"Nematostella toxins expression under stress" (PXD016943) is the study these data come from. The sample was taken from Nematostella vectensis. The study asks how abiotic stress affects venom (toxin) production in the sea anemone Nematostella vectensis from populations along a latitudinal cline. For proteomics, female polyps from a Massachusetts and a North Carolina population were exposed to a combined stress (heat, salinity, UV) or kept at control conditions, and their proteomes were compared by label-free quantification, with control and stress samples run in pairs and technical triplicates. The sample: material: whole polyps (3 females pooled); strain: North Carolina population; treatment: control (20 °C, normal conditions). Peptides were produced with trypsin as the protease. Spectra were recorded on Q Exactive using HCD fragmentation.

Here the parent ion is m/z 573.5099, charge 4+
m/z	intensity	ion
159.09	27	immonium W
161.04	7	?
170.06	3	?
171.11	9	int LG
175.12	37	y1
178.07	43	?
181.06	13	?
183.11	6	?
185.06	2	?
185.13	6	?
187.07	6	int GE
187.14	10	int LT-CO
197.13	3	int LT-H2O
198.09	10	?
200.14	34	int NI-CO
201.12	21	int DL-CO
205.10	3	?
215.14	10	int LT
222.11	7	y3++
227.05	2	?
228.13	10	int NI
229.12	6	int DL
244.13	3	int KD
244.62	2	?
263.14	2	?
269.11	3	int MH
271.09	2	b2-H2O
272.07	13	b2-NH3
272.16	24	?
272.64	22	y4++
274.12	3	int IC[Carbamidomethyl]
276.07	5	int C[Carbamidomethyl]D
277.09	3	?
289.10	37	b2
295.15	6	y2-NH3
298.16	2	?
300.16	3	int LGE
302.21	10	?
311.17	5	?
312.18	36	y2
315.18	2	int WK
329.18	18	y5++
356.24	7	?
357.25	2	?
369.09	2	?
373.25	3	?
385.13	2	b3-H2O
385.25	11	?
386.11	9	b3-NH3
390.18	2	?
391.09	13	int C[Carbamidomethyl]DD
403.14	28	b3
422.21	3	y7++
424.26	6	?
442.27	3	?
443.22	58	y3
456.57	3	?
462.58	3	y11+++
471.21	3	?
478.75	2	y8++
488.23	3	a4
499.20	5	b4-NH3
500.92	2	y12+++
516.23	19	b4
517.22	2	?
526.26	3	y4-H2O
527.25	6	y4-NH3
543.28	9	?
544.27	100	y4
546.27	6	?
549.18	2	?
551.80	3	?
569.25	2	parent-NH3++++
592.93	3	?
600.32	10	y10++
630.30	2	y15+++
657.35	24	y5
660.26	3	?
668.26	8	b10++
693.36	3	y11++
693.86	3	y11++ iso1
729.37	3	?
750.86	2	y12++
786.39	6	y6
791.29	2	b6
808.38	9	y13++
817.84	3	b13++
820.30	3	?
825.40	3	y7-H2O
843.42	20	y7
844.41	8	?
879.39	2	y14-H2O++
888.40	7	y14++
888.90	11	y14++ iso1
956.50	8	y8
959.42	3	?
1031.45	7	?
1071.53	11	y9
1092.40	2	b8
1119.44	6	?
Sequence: C[Carbamidomethyl]QNIC[Carbamidomethyl]DDWKDLGELTMHR - confident
PTMs: carbamidomethylation on C1 and carbamidomethylation on C5
Chemical formula: C94H147N29O32S3
Precursor error: +7.7 ppm
Share of listed intensity explained: 75%
Bonds covered: 16 of 17
Measured neutral mass: 2290.010 Da
Order taken from the database: C1-Q2